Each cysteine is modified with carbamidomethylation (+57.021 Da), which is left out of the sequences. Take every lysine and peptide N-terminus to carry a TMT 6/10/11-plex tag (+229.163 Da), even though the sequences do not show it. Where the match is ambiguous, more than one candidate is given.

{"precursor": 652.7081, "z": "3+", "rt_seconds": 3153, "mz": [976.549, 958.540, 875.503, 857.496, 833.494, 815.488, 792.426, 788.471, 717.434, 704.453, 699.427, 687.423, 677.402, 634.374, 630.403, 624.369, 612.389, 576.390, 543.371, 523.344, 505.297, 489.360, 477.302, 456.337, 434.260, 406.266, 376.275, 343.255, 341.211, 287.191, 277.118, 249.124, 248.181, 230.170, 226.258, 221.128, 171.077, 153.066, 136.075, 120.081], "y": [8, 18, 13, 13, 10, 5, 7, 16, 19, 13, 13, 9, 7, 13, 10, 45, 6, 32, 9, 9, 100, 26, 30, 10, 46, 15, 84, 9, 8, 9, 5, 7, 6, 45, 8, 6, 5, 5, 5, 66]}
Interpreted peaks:
- 376.275: y(1)
- 120.081: F immonium
- 230.170: whole tag
- 576.390: y(3)
- 489.360: y(2)
- 717.434: b(5)
- 958.540: b(8)-H2O
- 788.471: b(6)
- 699.427: b(5)-H2O
- 857.496: b(7)-H2O
- 704.453: y(4)
- 875.503: b(7)
- 456.337: b(2)
- 630.403: b(4)
- 833.494: y(5)
- 543.371: b(3)
- 343.255: b(1)
- 687.423: y(4)-NH3
- 976.549: b(8)
- 249.124: internal-TF
- 612.389: b(4)-H2O
- 221.128: internal-TF-CO
- 815.488: y(5)-H2O
- 277.118: internal-FE
Interpretation: LLSSSASTFEQSIK (very strong)
Modified residues: only the fixed ones
Molecular formula: C81[13C]8H148N18[15N]2O28
Theoretical neutral mass: 1955.0981 Da
Source protein: Meckelin (TMEM67, Q5HYA8)
Taxon: Homo sapiens

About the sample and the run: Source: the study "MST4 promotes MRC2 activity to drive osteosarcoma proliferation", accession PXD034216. Sampled organism(s): Homo sapiens. The study examines how the kinase MST4 drives osteosarcoma cell proliferation. SaOS-2 osteosarcoma cells overexpressing MST4 were compared with empty-vector control cells (three dish replicates each) by TMT-labelled quantitative proteomics, with follow-up PRM validation and siRNA knockdown of candidate proteins. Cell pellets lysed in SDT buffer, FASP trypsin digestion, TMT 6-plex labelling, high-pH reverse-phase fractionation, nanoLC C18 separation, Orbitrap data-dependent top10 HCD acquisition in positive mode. Conditions of this sample: strain: SaOS-2; material: osteosarcoma cells; tmt mix: MST4 overexpression and empty vector control, three replicates each. Proteolytic enzyme: trypsin. Data were collected with HCD fragmentation on Orbitrap Fusion.